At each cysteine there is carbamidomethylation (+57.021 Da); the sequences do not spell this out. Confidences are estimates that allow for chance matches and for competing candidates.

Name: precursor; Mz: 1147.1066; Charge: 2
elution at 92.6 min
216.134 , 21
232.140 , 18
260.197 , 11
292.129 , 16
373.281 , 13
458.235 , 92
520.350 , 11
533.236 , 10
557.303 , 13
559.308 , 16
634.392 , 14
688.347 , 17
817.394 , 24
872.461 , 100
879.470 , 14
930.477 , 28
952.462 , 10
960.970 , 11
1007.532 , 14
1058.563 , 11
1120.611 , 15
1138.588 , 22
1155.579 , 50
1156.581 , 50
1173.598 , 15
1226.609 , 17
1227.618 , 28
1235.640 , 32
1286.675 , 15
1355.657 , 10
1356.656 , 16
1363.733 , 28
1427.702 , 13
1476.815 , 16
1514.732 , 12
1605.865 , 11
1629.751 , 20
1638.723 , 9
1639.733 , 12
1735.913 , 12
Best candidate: LTSKEEELKDIQNMNFLLK
Posterior probability: 0.99
Alternative assignments: none
Modified residues: none
Molecular formula: C101H169N25O33S
Calculated mass: 2292.2035 Da
Error: -2.1 ppm
Intensity explained: 54%
Protein: Kinectin (KTN1, Q86UP2)
Protein positions: 630-648
Explained peaks: internal-SK = 216.134, y2 = 260.197, y3 = 373.281, y4 = 520.350, b5 = 559.308, y5 = 634.392, b6 = 688.347, b7 = 817.394, y7 = 879.470, b8 = 930.477, b16-NH3^2 = 952.462, b16^2 = 960.970, y8 = 1007.532, b9 = 1058.563, y9 = 1120.611, precursor-NH3^2 = 1138.588, b10-H2O = 1155.579, b10-NH3 = 1156.581, b10 = 1173.598, y10 = 1235.640, b11 = 1286.675, y11 = 1363.733, y12 = 1476.815, y13 = 1605.865
Probably mixed in: SAYQTIDSAEAPADPFAVPEGR/2 at m/z 1146.54, with y2 = 232.140, y4 = 458.235, y5 = 557.303, y8 = 872.461, y12 = 1226.609, y13 = 1355.657

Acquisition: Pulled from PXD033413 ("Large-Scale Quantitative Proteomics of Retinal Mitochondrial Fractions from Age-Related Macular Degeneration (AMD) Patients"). The origin of the sample is Homo sapiens. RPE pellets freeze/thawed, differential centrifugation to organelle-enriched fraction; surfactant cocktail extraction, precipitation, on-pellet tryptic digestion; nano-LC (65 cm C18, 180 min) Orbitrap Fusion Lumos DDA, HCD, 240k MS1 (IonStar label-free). Conditions of this sample: material: retinal pigment epithelium, organelle-enriched fraction; clinical group: no AMD (Minnesota Grading System stage 1). The peptides result from digestion with trypsin. What were the spectra measured on? Orbitrap Fusion Lumos.